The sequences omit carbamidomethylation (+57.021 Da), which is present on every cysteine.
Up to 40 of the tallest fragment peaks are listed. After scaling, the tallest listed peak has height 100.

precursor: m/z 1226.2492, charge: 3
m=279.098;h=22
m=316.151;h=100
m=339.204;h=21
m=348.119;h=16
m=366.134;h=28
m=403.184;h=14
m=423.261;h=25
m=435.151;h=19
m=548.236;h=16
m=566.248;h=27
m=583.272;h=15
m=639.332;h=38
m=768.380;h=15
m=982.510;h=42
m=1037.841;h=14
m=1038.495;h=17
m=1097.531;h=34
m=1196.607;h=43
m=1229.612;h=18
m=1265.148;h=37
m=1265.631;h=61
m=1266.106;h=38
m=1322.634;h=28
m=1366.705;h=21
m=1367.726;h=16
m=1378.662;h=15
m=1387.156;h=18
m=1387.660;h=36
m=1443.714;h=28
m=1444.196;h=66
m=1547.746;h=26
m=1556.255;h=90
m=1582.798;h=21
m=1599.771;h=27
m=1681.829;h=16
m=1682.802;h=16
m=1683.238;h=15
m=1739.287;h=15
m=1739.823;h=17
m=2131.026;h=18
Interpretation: SIDYSPQLEDAGSEAFREVSEAVVDTLESEYLK (0.99)
Mods: none
Formula: C160H246N38O61
Explained intensity: 65%
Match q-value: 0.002
Neutral mass: 3675.726 Da
Specificity: one end was not made by the enzyme
Identified fragments: y3+ +YLK at 423.261, y5+ +SE at 639.332, y6+ +E at 768.380, y8+ +TL at 982.510, y9+ +D at 1097.531, y10+ +V at 1196.607, y12+ +AV at 1366.705, y14+ +SE at 1582.798, y15+ +V at 1681.829, y22++ at 1229.612, y24++ +DA at 1322.634, y25++ +E at 1387.156, y26++ +L at 1443.714, y28++ +PQ at 1556.255, y29++ +S at 1599.771, b3+ +SID at 316.151, b5+ +YS at 566.248, y25-NH3++ at 1378.662, y28-NH3++ at 1547.746, b5-H2O+ at 548.236, int. DY at 279.098, int. PQL at 339.204, int. PQLED at 583.272, y25++ isotope at 1387.660

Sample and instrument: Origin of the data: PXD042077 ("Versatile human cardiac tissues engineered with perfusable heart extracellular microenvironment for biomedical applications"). Derived from Sus scrofa domesticus. Experimental condition: material: decellularized heart extracellular matrix hydrogel. Proteins were proteolysed with trypsin. Instrument and fragmentation method: Q Exactive HF, HCD.